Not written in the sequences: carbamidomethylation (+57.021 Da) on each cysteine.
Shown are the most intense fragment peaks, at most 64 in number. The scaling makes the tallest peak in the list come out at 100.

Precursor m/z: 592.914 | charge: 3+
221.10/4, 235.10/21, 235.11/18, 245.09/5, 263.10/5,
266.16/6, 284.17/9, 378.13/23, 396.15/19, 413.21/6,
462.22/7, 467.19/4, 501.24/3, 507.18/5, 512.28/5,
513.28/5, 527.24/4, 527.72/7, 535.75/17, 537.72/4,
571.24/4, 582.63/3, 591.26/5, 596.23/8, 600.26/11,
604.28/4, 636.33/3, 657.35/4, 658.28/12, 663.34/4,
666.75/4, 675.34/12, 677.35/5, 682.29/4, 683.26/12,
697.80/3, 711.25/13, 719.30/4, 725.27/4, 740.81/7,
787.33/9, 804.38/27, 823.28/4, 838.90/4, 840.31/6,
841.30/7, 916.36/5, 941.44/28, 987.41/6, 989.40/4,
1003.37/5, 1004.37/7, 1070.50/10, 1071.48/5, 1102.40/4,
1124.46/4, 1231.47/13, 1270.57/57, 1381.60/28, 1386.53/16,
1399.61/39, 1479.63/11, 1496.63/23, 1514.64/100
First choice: DFDEAEEHEYVEHK
Confidence: almost certain
Modifications: none
Formula: C77H105N19O30
Matched intensity: 65%
Measured neutral mass: 1775.720 Da
Assignments: 235.11 a2; 245.09 b2-H2O; 263.10 b2; 284.17 y2; 378.13 b3; 396.15 internal EEH; 413.21 y3; 462.22 y7-H2O^2; 467.19 internal AEEH; 512.28 y4; 527.24 y8-NH3^2; 535.75 y8^2; 591.26 y9-H2O^2; 600.26 y9^2; 657.35 y5-H2O; 675.34 y5; 804.38 y6; 941.44 y7; 1070.50 y8; 1102.40 b9; 1270.57 y10; 1381.60 y11-H2O; 1399.61 y11; 1496.63 y12-H2O; 1514.64 y12

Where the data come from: Proteolysis: trypsin. The instrument in this experiment was timsTOF Pro.